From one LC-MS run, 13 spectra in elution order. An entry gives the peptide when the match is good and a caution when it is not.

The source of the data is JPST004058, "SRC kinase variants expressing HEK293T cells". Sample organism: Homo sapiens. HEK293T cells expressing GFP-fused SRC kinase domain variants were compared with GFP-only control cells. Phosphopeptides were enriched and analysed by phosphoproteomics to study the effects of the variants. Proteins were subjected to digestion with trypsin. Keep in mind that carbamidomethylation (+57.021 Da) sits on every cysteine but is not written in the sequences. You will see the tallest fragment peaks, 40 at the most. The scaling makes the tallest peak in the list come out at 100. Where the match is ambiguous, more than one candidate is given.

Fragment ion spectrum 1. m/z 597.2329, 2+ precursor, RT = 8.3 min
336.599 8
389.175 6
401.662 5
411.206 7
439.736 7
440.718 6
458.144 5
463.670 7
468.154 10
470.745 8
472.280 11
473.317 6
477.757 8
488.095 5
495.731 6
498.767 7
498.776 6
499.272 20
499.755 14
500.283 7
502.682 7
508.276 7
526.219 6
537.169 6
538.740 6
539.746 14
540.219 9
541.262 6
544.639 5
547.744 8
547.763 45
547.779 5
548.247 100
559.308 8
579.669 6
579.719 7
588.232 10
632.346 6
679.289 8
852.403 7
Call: S(+79.97)RSGS(+79.97)SPEVK
Conf.: doubtful, 30%
Lower-ranked matches: S(+79.97)RS(+79.97)GSSPEVK (doubtful, 25%); S(+79.97)RSGSS(+79.97)PEVK (doubtful, 15%); SRS(+79.97)GS(+79.97)SPEVK (doubtful, 10%); something unlisted (doubtful, 20%)
These differ only in where the modification sits.
Observed mass: 1192.451 Da
Annotation, taking the likeliest candidate: 468.154 -> b4+, 472.280 -> y4+, 548.247 -> precursor-H3PO4++, 559.308 -> y5+, 588.232 -> precursor-H2O++

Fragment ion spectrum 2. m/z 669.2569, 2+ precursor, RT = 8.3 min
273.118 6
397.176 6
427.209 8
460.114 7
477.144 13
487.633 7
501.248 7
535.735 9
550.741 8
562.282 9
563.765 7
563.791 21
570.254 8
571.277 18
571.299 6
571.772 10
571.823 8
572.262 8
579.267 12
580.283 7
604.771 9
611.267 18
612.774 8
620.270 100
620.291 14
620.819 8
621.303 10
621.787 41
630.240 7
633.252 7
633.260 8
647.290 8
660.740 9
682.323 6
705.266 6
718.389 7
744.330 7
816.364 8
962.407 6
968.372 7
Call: S(+79.97)AHTVEHGS(+79.97)PR
Conf.: fairly confident, 95%
Theoretical neutral mass: 1336.4962 Da | Organism: Homo sapiens | Observed mass: 1336.499 Da | Order not fixed by the main ion series: S1-H3, V5-E6, H7-R11
Annotation: 477.144 -> b4+, 501.248 -> y9-H3PO4++, 620.270 -> precursor-H3PO4++, 633.252 -> y5+, 660.740 -> precursor-NH3++, 705.266 -> b6+, 744.330 -> b7-H3PO4+, 962.407 -> y8+, 968.372 -> b9-H3PO4+

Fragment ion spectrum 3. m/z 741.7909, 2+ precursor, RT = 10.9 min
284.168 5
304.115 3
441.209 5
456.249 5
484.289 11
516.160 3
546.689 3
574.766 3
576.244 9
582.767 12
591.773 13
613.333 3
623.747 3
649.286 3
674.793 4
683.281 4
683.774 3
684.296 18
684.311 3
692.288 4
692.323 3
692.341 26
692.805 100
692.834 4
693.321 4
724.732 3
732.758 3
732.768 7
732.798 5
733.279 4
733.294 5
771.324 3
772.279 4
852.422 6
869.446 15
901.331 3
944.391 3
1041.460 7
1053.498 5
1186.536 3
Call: SDES(+79.97)DQQESLHK
Conf.: confident, 99%
Theoretical neutral mass: 1481.5671 Da | Organism: Homo sapiens | Observed mass: 1481.567 Da | Order not fixed by the main ion series: S1-E3, S4-D5, S9-L10, H11-K12
Annotation: 284.168 -> y2+, 304.115 -> a3+, 484.289 -> y4+, 516.160 -> b5-H3PO4+, 576.244 -> y9++, 591.773 -> y10-H3PO4++, 613.333 -> y5+, 649.286 -> y11-H3PO4++, 692.805 -> precursor-H3PO4++, 732.798 -> precursor-H2O++, 733.279 -> precursor-NH3++, 733.294 -> precursor-H2O++ isotope, 772.279 -> b7-H3PO4+, 852.422 -> y7-NH3+, 869.446 -> y7+, 901.331 -> b8-H3PO4+, 1053.498 -> y9-H3PO4+

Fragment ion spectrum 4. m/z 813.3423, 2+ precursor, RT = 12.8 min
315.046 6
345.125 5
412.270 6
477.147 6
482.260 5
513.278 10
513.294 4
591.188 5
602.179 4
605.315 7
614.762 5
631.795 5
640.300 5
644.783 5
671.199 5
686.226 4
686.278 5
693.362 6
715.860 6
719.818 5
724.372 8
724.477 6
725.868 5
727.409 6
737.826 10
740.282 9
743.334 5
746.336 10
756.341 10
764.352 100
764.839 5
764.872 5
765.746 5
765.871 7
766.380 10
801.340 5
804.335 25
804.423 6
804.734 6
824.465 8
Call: T(+79.97)HSAGTS(+79.97)PTITHQK
Conf.: tentative, 55%
Lower-ranked matches: T(+79.97)HSAGT(+79.97)SPTITHQK (doubtful, 15%); T(+79.97)HS(+79.97)AGTSPTITHQK (doubtful, 15%); something unlisted (doubtful, 15%)
These differ only in where the modification sits.
Organism: Homo sapiens | Observed mass: 1624.670 Da
Annotation, taking the likeliest candidate: 477.147 -> b4+, 513.278 -> y4+, 605.315 -> y12-H3PO4++, 727.409 -> y6+, 740.282 -> b13++, 764.352 -> precursor-H3PO4++, 804.335 -> precursor-H2O++, 824.465 -> y7+

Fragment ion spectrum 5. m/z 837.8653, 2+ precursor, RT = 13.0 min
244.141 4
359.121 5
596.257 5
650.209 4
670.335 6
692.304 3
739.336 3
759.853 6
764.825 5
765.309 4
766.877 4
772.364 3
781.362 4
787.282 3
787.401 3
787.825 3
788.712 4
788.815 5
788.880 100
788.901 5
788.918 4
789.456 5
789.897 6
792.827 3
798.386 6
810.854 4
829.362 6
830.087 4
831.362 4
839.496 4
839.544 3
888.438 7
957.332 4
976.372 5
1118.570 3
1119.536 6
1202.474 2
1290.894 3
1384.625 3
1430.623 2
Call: RSEVVESTTES(+79.97)QDK
Conf.: tentative, 55%
Lower-ranked matches: RSEVVESTT(+79.97)ESQDK (doubtful, 35%)
These differ only in where the modification sits.
Organism: Homo sapiens | Observed mass: 1673.716 Da
Annotation, taking the likeliest candidate: 244.141 -> b2+, 764.825 -> b13++, 787.282 -> y6+, 787.401 -> b7+, 788.880 -> precursor-H3PO4++, 829.362 -> precursor-NH3++, 888.438 -> b8+, 1430.623 -> b13-H3PO4+

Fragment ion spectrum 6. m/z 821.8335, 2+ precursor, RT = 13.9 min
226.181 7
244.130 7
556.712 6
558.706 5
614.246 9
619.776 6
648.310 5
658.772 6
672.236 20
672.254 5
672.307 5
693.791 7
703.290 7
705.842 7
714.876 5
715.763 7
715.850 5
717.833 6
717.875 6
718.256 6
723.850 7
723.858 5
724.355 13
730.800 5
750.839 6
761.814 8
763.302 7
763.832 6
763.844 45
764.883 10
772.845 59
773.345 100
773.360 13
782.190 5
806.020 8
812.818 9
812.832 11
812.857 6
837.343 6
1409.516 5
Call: none found
Observed mass: 1641.652 Da

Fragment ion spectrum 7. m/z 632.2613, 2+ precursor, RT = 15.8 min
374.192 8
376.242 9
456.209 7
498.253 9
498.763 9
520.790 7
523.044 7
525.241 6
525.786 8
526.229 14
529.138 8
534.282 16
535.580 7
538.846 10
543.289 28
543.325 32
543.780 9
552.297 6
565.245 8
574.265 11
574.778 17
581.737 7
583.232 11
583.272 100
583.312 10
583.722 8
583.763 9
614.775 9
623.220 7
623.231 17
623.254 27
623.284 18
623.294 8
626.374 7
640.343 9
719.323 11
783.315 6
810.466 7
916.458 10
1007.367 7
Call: TRS(+79.97)ES(+79.97)PASLR
Conf.: tentative, 40%
Lower-ranked matches: T(+79.97)RSES(+79.97)PASLR (doubtful, 15%); something unlisted (tentative, 45%)
These differ only in where the modification sits.
Observed mass: 1262.508 Da
Annotation, taking the likeliest candidate: 543.325 -> y5+, 581.737 -> y9++, 583.272 -> precursor-H3PO4++, 623.220 -> b5-H3PO4+, 623.254 -> precursor-H2O++

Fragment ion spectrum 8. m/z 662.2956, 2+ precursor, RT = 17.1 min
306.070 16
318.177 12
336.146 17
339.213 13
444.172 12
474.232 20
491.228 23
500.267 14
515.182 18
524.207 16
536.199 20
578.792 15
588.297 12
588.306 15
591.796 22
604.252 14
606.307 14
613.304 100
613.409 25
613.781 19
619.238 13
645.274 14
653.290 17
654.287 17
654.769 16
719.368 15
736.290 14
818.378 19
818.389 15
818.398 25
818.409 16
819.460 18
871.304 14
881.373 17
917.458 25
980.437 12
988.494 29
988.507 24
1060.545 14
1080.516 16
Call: S(+79.97)PAAVTEPETNK
Conf.: fairly confident, 90%
Theoretical neutral mass: 1322.5755 Da | Organism: Homo sapiens | Observed mass: 1322.577 Da | Order not fixed by the main ion series: P2-A3, T6-E7, P8-K12
Annotation: 578.792 -> y11++, 588.297 -> y5+, 613.304 -> precursor-H3PO4++, 653.290 -> precursor-H2O++, 736.290 -> b7+, 818.389 -> y7+, 917.458 -> y8+, 988.494 -> y9+

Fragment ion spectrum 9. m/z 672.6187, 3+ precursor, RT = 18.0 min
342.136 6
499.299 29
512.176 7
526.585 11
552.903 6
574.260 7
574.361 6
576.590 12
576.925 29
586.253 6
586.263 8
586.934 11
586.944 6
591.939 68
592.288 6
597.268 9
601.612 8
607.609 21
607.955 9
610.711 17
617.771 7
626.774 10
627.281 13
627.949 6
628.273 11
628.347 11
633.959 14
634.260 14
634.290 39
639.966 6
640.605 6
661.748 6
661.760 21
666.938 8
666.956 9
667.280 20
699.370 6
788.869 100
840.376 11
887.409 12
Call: GSS(+79.97)QPNLSTSHSEQEYGK
Conf.: doubtful, 35%
Lower-ranked matches: GS(+79.97)SQPNLSTSHSEQEYGK (doubtful, 5%); GSSQPNLSTS(+79.97)HSEQEYGK (doubtful, 5%); something unlisted (tentative, 55%)
These differ only in where the modification sits.
Observed mass: 2014.834 Da
Annotation, taking the likeliest candidate: 342.136 -> b4-H3PO4+, 574.260 -> y10-H2O++, 617.771 -> y11-H2O++, 626.774 -> y11++, 627.281 -> y11++ isotope, 639.966 -> precursor-H3PO4+++, 666.938 -> precursor-NH3+++, 788.869 -> y14++, 840.376 -> y7+, 887.409 -> y16-H3PO4++

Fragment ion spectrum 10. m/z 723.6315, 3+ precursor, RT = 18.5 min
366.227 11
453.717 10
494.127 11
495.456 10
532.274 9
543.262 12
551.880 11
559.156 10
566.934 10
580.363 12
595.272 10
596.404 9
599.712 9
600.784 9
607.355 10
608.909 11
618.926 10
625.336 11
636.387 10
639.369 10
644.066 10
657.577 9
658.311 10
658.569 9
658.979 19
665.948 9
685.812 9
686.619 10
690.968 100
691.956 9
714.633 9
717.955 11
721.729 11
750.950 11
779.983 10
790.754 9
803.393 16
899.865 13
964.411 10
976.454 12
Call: TGSRPS(+79.97)S(+79.97)HGGGGPAAAEEEVR
Conf.: doubtful, 15%
Lower-ranked matches: TGS(+79.97)RPSS(+79.97)HGGGGPAAAEEEVR (doubtful, 15%); TGS(+79.97)RPS(+79.97)SHGGGGPAAAEEEVR (doubtful, 10%); T(+79.97)GSRPSS(+79.97)HGGGGPAAAEEEVR (doubtful, 5%); something unlisted (tentative, 55%)
These differ only in where the modification sits.
Observed mass: 2167.873 Da
Annotation, taking the likeliest candidate: 532.274 -> y4+, 543.262 -> y11++, 599.712 -> b12++, 690.968 -> precursor-H3PO4+++, 717.955 -> precursor-NH3+++, 803.393 -> y7+

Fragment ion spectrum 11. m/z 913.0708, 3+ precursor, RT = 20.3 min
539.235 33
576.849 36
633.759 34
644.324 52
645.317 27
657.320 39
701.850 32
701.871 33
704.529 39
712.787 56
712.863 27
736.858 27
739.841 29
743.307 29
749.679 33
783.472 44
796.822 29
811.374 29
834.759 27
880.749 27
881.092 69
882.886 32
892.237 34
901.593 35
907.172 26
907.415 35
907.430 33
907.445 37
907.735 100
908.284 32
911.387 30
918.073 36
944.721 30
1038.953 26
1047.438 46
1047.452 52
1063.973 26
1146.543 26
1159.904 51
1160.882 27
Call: RKSEDGT(+79.97)PAEDGTPAATGGSQPPSMGR
Conf.: tentative, 40%
Lower-ranked matches: RKS(+79.97)EDGTPAEDGTPAATGGSQPPSMGR (doubtful, 15%); something unlisted (tentative, 45%)
These differ only in where the modification sits.
Observed mass: 2736.191 Da
Annotation, taking the likeliest candidate: 633.759 -> b11++, 644.324 -> y6+, 657.320 -> y14++, 712.787 -> b13++, 796.822 -> b15++, 882.886 -> b17++, 911.387 -> b18++, 1047.438 -> b21++

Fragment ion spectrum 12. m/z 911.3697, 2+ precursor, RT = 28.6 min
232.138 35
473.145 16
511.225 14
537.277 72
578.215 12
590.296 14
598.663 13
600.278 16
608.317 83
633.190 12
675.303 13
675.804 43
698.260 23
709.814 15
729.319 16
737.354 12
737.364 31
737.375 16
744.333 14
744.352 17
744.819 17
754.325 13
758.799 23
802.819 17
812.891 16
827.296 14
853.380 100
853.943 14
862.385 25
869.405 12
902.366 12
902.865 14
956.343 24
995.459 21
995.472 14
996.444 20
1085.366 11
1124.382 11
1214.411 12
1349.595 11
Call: AFSS(+79.97)PQEEEEAGFTGR
Conf.: confident, 98%
Theoretical neutral mass: 1820.7254 Da | Organism: Homo sapiens | Observed mass: 1820.725 Da | Order not fixed by the main ion series: A1-S3, P5-Q6, G12-T14, G15-R16
Annotation: 232.138 -> y2+, 473.145 -> b4+, 537.277 -> y5+, 590.296 -> y6-H2O+, 600.278 -> b6-H3PO4+, 608.317 -> y6+, 675.303 -> y12++, 698.260 -> b6+, 709.814 -> y13-H3PO4++, 729.319 -> b7-H3PO4+, 737.354 -> y7+, 758.799 -> y13++, 827.296 -> b7+, 862.385 -> precursor-H3PO4++, 902.366 -> precursor-H2O++, 902.865 -> precursor-NH3++, 956.343 -> b8+, 995.459 -> y9+, 1085.366 -> b9+, 1214.411 -> b10+, 1349.595 -> y12+

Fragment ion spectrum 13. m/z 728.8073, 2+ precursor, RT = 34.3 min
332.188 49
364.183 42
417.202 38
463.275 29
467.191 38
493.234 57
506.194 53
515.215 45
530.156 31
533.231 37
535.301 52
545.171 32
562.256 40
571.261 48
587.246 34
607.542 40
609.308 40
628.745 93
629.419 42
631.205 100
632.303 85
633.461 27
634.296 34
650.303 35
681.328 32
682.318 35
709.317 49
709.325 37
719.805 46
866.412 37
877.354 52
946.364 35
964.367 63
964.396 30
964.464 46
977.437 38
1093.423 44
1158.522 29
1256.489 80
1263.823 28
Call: SLYESFVS(+79.97)SSDR
Conf.: doubtful, 35%
Lower-ranked matches: SLYESFVSSS(+79.97)DR (doubtful, 35%); SLYESFVSS(+79.97)SDR (doubtful, 25%)
These differ only in where the modification sits.
Organism: Homo sapiens | Observed mass: 1455.600 Da
Annotation, taking the likeliest candidate: 364.183 -> b3+, 493.234 -> b4+, 533.231 -> y5-H3PO4+, 562.256 -> b5-H2O+, 628.745 -> y10++, 631.205 -> y5+, 632.303 -> y6-H3PO4+, 709.317 -> b6-H2O+, 719.805 -> precursor-H2O++, 866.412 -> y8-H3PO4+, 877.354 -> y7+, 946.364 -> y8-H2O+, 964.367 -> y8+, 1093.423 -> y9+, 1158.522 -> y10-H3PO4+, 1256.489 -> y10+